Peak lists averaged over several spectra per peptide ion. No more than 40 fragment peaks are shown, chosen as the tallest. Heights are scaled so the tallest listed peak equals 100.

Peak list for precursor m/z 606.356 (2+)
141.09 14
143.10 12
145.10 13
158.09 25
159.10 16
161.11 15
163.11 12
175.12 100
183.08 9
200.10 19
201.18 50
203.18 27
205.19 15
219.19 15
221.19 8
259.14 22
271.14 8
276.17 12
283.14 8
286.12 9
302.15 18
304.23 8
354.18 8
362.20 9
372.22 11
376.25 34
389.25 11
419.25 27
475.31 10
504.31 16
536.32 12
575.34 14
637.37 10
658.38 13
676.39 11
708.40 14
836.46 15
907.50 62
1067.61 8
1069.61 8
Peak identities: 175.12 y1 | 276.17 y2 | 389.25 y3 | 536.32 y4 | 637.37 y5 | 708.40 y6 | 836.46 y7 | 376.25 b1 | 504.31 b2 | 575.34 b3 | 676.39 b4 | 158.09 y1-NH3 | 259.14 y2-NH3 | 372.22 y3-NH3 | 658.38 b4-H2O | 200.10 int. QA | 362.20 int. TFL
Peptide: (itraq8)-AQATFLTR (secure, 99%)
Mods: an iTRAQ 8-plex tag on the N-terminus; Explained intensity: 48%; Backbone bonds with an ion: 7 of 7; Order not shown by the fragments: none

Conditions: Organism: Arabidopsis thaliana. Fragmentation: HCD.